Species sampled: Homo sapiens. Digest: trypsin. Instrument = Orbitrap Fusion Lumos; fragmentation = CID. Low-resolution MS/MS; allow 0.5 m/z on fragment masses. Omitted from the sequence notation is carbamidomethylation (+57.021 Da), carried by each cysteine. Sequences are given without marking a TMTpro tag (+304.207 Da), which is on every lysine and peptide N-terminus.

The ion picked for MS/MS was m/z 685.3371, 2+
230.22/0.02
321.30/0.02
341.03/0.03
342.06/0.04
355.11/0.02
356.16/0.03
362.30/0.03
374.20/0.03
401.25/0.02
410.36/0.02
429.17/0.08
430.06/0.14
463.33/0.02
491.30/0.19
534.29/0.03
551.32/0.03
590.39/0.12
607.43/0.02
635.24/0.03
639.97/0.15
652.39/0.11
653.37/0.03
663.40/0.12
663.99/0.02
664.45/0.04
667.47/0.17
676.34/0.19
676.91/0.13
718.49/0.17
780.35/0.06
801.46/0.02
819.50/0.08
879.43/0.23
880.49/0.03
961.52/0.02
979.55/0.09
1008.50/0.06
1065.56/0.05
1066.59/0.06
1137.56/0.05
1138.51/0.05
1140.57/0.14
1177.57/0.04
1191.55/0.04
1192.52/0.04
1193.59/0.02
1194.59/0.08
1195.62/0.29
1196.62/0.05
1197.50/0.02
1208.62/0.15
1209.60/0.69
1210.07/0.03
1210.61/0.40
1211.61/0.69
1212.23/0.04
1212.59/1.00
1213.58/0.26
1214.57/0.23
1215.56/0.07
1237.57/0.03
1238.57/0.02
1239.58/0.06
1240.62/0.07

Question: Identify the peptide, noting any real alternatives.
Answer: GEVQTCSER - 99%

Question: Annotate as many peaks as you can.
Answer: b8 at 1195.62, y7 at 879.43, b2 at 491.30, precursor-18^2 at 676.34, b4 at 718.49, b3 at 590.39, y5 at 652.39, b6 at 979.55, b5 at 819.50, y6 at 780.35, y8 at 1008.50, b7 at 1066.59, b8 isotope at 1196.62, b8-18 at 1177.57, b1 at 362.30, y5-17 at 635.24, y4 at 551.32, y3-17 at 374.20, y4-17 at 534.29, y5 isotope at 653.37, y7 isotope at 880.49, a2 at 463.33, b5-18 at 801.46, b6-18 at 961.52